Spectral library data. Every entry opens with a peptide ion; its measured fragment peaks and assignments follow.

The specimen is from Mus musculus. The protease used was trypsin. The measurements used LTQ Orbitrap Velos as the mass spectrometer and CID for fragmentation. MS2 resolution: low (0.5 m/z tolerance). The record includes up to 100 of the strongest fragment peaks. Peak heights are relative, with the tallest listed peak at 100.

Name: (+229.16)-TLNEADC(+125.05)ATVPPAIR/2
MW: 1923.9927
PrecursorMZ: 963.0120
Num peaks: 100
351.13 7
416.41 6 a2
444.29 9 b2
473.24 7
477.16 7
536.41 11
553.40 92 y5
554.38 40 y5 isotope
558.36 17 b3
559.57 10
640.59 7
652.59 6 y6
653.66 8
659.32 14 a4
671.49 7
687.41 31 b4
688.43 17 b4 isotope
698.89 12
723.24 7
754.50 7
759.45 16
804.63 14
824.26 8
827.32 7
832.42 6
867.31 8
868.35 9
873.42 74 b6
874.42 73
875.40 6
884.20 14
916.98 8
920.50 81
921.57 22
930.78 44
932.70 15
934.72 9
941.47 100
942.49 29
946.34 35
954.68 35
978.19 7
1005.40 9
1015.29 8
1038.62 9
1041.22 7
1052.50 100 y9
1053.56 82 y9 isotope
1054.45 23
1070.23 8
1071.70 7
1077.61 8
1087.62 9
1099.57 13
1102.61 11
1119.33 9
1134.54 7
1137.76 7
1150.72 7
1167.50 10 y10
1168.45 17
1172.52 7 b8
1173.42 9
1179.65 8
1230.34 6
1231.69 8
1238.65 22 y11
1239.61 29
1255.53 19 b9-H2O
1256.49 29 b9-NH3
1257.45 11 b9-NH3 isotope
1258.46 6
1259.84 23
1260.68 7
1273.52 20 b9
1274.46 23
1300.65 16
1308.58 61
1309.61 30
1328.59 8
1329.66 10
1345.44 10
1354.71 15 b10-H2O
1355.60 79 b10-NH3
1356.45 22 b10-NH3 isotope
1367.72 8 y12
1368.71 16
1372.64 24 b10
1373.57 83
1374.57 12
1464.61 7 y13-NH3
1481.73 9 y13
1482.60 28
1595.63 12
1696.72 12
1767.77 14
1768.86 26
1769.86 31
1770.82 11
1771.92 13
Confidence: 0.99